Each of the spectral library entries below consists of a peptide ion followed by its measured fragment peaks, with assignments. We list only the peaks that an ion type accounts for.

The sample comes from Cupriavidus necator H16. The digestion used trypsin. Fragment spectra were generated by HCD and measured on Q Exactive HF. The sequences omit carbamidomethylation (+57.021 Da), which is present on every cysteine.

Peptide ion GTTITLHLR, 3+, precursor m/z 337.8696
-----
* 74.061: 39 [immonium T]
* 86.097: 45 [immonium L/I]
* 110.072: 22 [immonium H]
* 112.087: 2 [immonium R-NH3]
* 131.082: 40 [a2]
* 141.066: 9 [b2-H2O]
* 159.077: 23 [b2]
* 175.108: 3 [internal TT-CO]
* 175.119: 15 [y1]
* 185.093: 1 [internal TT-H2O]
* 187.144: 100 [internal TI-CO]
* 197.129: 4 [internal TI-H2O]
* 203.103: 2 [internal TT]
* 213.135: 23 [y3++]
* 215.139: 19 [internal TI]
* 223.156: 2 [internal LH-CO]
* 242.113: 4 [b3-H2O]
* 251.150: 5 [internal LH]
* 269.677: 9 [y4++]
* 270.192: 1 [y2-H2O]
* 288.203: 24 [y2]
* 311.195: 2 [y5-H2O++]
* 316.187: 4 [internal TTI]
* 320.202: 25 [y5++]
* 331.867: 10 [precursor-H2O+++]
* 352.198: 4 [internal TLH]
* 367.738: 2 [y6-H2O++]
* 376.743: 12 [y6++]
* 408.234: 3 [y3-NH3]
* 418.260: 4 [y7-H2O++]
* 425.262: 35 [y3]
* 538.346: 20 [y4]
* 622.365: 3 [y5-NH3]
* 639.394: 74 [y5]
* 752.478: 2 [y6]
-----
Reliability: near certain, 99%

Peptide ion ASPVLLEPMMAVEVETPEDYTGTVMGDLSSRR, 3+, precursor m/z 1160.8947
-----
* 243.133: 1 [internal LE]
* 256.129: 4 [b3]
* 266.149: 1 [internal SPV-H2O]
* 284.160: 3 [internal SPV]
* 310.212: 19 [internal PVL]
* 327.202: 8 [a4]
* 337.186: 1 [b4-H2O]
* 355.197: 16 [b4]
* 356.218: 2 [internal LLE]
* 397.244: 4 [internal SPVL]
* 423.296: 7 [internal PVLL]
* 431.176: 1 [internal PMMA]
* 440.286: 5 [a5]
* 450.270: 5 [b5-H2O]
* 468.281: 19 [b5]
* 530.244: 1 [internal PMMAV]
* 552.339: 11 [internal PVLLE]
* 563.354: 5 [b6-H2O]
* 581.365: 12 [b6]
* 618.367: 9 [y5]
* 659.289: 2 [internal PMMAVE]
* 682.412: 2 [a7]
* 692.396: 5 [b7-H2O]
* 710.407: 13 [b7]
* 721.855: 3 [y13++]
* 892.416: 3 [y16++]
* 942.940: 4 [y17++]
* 1007.460: 3 [y18++]
* 1056.996: 5 [y19++]
* 1108.205: 2 [y30+++]
* 1112.504: 1 [y20-H2O++]
* 1121.516: 5 [y20++]
* 1171.051: 5 [y21++]
* 1206.569: 6 [y22++]
* 1272.091: 4 [y23++]
* 1337.612: 3 [y24++]
* 1377.134: 3 [y25-H2O++]
* 1386.138: 100 [y25++]
* 1424.691: 1 [y13-H2O]
* 1425.692: 1 [y13-H2O isotope]
* 1441.653: 8 [y26-H2O++]
* 1450.658: 34 [y26++]
* 1498.694: 2 [y27-NH3++]
* 1507.203: 30 [y27++]
* 1557.732: 1 [y14]
* 1563.744: 15 [y28++]
* 1613.280: 3 [y29++]
* 1661.808: 1 [y30++]
* 1766.803: 1 [y16-NH3]
* 1884.869: 1 [y17]
-----
Reliability: near certain, 99%

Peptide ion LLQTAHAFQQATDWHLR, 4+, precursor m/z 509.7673
-----
* 159.092: 17 [immonium W]
* 175.119: 25 [y1]
* 199.181: 100 [a2]
* 209.104: 10 [internal AH]
* 213.135: 7 [y3++]
* 227.175: 20 [b2]
* 242.150: 10 [internal LQ]
* 276.134: 4 [internal FQ]
* 288.203: 20 [y2]
* 297.661: 9 [y4-NH3++]
* 306.174: 16 [y4++]
* 310.151: 8 [internal TAH]
* 363.688: 7 [y5++]
* 381.188: 5 [internal TAHA]
* 414.211: 15 [y6++]
* 425.262: 29 [y3]
* 438.209: 4 [internal QTAH]
* 449.730: 11 [y7++]
* 484.231: 5 [internal HAFQ]
* 504.754: 5 [y8-H2O++]
* 505.249: 4 [y8-NH3++]
* 568.784: 4 [y9-H2O++]
* 569.276: 8 [y9-NH3++]
* 611.341: 53 [y4]
* 726.368: 42 [y5]
* 746.859: 4 [y12-NH3++]
* 755.373: 10 [y12++]
* 790.890: 5 [y13++]
* 791.395: 7 [y13++ isotope]
* 827.415: 76 [y6]
* 832.902: 5 [y14-NH3++]
* 841.412: 7 [y14++]
* 880.443: 5 [y7-H2O]
* 896.931: 5 [y15-NH3++]
* 898.453: 49 [y7]
* 1008.497: 4 [y8-H2O]
* 1009.492: 12 [y8-NH3]
* 1026.512: 20 [y8]
* 1137.549: 4 [y9-NH3]
* 1154.562: 6 [y9]
* 1301.643: 5 [y10]
-----
Reliability: near certain, 99%

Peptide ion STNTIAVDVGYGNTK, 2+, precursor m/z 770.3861
-----
* 129.102: 2 [y1-H2O]
* 130.086: 1 [y1-NH3]
* 147.113: 3 [y1]
* 161.092: 5 [a2]
* 171.077: 8 [b2-H2O]
* 187.144: 2 [internal TI-CO]
* 188.103: 6 [internal TN-CO]
* 189.087: 9 [b2]
* 198.088: 13 [internal TN-H2O]
* 215.139: 1 [internal TI]
* 216.098: 15 [internal TN]
* 248.161: 3 [y2]
* 275.135: 1 [a3]
* 285.119: 5 [b3-H2O]
* 286.140: 2 [internal AVD]
* 286.177: 1 [internal TIA]
* 299.135: 4 [internal TNT-H2O]
* 303.130: 6 [b3]
* 311.171: 6 [internal NTI-H2O]
* 317.145: 3 [internal TNT]
* 329.182: 3 [internal NTI]
* 345.176: 1 [y3-NH3]
* 362.203: 5 [y3]
* 371.193: 1 [internal VDVG]
* 376.183: 3 [a4]
* 385.208: 1 [internal AVDV]
* 386.167: 47 [b4-H2O]
* 400.219: 3 [internal NTIA]
* 402.198: 2 [y4-NH3]
* 404.177: 32 [b4]
* 419.225: 16 [y4]
* 489.267: 6 [a5]
* 499.251: 20 [b5-H2O]
* 517.263: 4 [b5]
* 560.303: 1 [a6]
* 570.287: 6 [b6-H2O]
* 571.277: 2 [b6-NH3]
* 582.288: 9 [y5]
* 588.299: 3 [b6]
* 621.300: 1 [y6-H2O]
* 622.285: 2 [y6-NH3]
* 639.310: 30 [y6]
* 667.340: 1 [y13-H2O++]
* 669.358: 2 [b7-H2O]
* 670.344: 1 [b7-NH3]
* 721.357: 1 [y7-NH3]
* 738.378: 26 [y7]
* 761.381: 1 [precursor-H2O++]
* 835.396: 2 [y8-H2O]
* 836.382: 2 [y8-NH3]
* 853.405: 38 [y8]
* 934.460: 2 [y9-H2O]
* 935.453: 2 [y9-NH3]
* 952.473: 35 [y9]
* 1005.501: 5 [y10-H2O]
* 1006.491: 5 [y10-NH3]
* 1023.511: 100 [y10]
* 1118.582: 1 [y11-H2O]
* 1136.594: 23 [y11]
* 1237.642: 7 [y12]
* 1351.685: 3 [y13]
-----
Reliability: near certain, 99%